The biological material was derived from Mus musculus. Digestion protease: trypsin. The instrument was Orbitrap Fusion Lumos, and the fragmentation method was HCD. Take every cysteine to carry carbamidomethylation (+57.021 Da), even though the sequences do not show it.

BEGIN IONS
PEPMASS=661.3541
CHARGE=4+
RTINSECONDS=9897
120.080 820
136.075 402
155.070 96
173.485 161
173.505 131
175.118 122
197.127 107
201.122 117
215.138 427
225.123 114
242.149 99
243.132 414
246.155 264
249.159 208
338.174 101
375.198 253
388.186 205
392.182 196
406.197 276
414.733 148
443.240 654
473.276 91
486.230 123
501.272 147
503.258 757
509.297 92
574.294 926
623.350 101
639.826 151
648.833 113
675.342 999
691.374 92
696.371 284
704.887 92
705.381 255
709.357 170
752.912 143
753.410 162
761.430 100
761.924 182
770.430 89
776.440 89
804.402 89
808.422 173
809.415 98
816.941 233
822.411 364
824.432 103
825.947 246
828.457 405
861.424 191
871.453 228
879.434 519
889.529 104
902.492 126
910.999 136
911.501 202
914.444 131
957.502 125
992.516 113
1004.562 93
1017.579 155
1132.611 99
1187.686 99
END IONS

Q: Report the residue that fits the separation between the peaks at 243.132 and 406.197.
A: The gap is 163.065, which matches tyrosine (Y), residue mass 163.063.

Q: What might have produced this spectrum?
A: ELYIDPSKVHNLLQLGFTAQEAR
Estimated confidence: firm, 99%

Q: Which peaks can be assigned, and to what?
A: y(6)+ = 675.34, y(5)+ = 574.29, immonium F = 120.08, y(4)+ = 503.26, y(8)+ = 879.43, a(2)+ = 215.14, b(2)+ = 243.13, immonium Y = 136.08, y(7)+ = 822.41, b(12)-H2O++ = 696.37, b(3)+ = 406.20, y(2)+ = 246.16, b(12)++ = 705.38, y(3)+ = 375.20, b(14)++ = 825.95, b(14)-H2O++ = 816.94, b(3)-H2O+ = 388.19, b(16)++ 13C = 911.50, internal-YID = 392.18, y(8)-H2O+ = 861.42, b(13)++ = 761.92, b(13)-NH3++ = 753.41, b(11)-H2O++ = 639.83, b(4)-H2O+ = 501.27, b(13)-H2O++ = 752.91, b(16)++ = 911.00, b(16)-NH3++ = 902.49, y(4)-NH3+ = 486.23, y(1)+ = 175.12, b(2)-H2O+ = 225.12, y(9)+ = 992.52, b(11)++ = 648.83, y(6)++ = 338.17, internal-LQ = 242.15, y(7)-H2O+ = 804.40